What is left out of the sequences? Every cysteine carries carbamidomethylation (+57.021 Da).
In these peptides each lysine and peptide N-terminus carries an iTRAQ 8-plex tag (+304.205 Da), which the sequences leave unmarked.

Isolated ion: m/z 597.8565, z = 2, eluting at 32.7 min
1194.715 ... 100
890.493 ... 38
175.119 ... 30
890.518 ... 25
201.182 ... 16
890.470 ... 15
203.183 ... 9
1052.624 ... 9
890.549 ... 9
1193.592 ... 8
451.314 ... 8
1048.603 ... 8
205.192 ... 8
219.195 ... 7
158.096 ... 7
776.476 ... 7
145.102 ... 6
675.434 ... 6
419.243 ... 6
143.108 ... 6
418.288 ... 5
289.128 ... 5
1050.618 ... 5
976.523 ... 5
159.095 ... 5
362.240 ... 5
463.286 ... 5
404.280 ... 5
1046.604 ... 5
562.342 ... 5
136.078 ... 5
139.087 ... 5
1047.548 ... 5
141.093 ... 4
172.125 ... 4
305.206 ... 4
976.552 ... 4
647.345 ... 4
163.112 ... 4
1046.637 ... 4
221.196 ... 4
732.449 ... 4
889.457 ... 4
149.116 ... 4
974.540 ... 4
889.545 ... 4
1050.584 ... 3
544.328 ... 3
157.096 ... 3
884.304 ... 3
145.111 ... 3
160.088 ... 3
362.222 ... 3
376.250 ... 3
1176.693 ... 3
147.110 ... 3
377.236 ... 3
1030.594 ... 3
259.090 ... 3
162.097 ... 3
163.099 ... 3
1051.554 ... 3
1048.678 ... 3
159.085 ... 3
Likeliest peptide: GTVLTLMR (very strong, 99%)
PTMs: only the fixed ones; Intensity explained: 36%; Bonds covered: 6 of 7; Measured neutral mass: 1193.698 Da
Peak labels: 158.10 = y1-NH3 | 175.12 = y1 | 289.13 = y2-NH3 | 362.24 = b1 | 419.24 = y3 | 463.29 = b2 | 562.34 = b3 | 675.43 = b4 | 732.45 = y6 | 776.48 = b5 | 1194.72 = precursor

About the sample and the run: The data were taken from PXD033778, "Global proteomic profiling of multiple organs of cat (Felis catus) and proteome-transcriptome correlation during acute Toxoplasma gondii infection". The sample analysed here came from Felis catus. Conditions of this sample: time: 7 days post-infection. Digested with trypsin. Acquisition was done on TripleTOF 5600.